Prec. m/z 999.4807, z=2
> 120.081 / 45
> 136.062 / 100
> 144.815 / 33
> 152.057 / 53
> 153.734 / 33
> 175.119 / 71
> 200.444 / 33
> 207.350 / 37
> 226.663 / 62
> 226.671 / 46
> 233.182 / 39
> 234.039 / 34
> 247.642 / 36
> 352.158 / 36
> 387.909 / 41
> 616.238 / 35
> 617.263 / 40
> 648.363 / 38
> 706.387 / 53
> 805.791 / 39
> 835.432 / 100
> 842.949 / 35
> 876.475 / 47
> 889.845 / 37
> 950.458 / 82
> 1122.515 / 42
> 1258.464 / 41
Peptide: [+304.2071]-NTQVEGDDEAAFLER
Posterior probability: 0.90
Modified residues: a TMTpro tag on the N-terminus | Elemental formula: C78[13C]7H133N21[15N]2O32 | Theoretical neutral mass: 1996.9663 Da | Precursor error: -9.7 ppm | Matched intensity: 37% | Bonds covered: 6 of 14 | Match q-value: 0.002 | Taxon: Homo sapiens | Precursor neutral mass: 1996.947 Da | Peptide ends: one end was not made by the enzyme | Order not fixed by the main ion series: N1-Q3, V4-E5, G6-D7, A10-E14
Assignments: 120.081 -> Imm-F, 175.119 -> y1, 648.363 -> b3, 706.387 -> y6, 835.432 -> y7, 876.475 -> b5, 950.458 -> y8, 1122.515 -> y10

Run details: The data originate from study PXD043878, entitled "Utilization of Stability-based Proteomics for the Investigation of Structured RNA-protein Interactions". Species of origin: Homo sapiens. Conditions of this sample: strain: LNCaP; material: nuclear lysate. The protease used was trypsin. Fragmentation was carried out by HCD, with Orbitrap Exploris 480 as the instrument.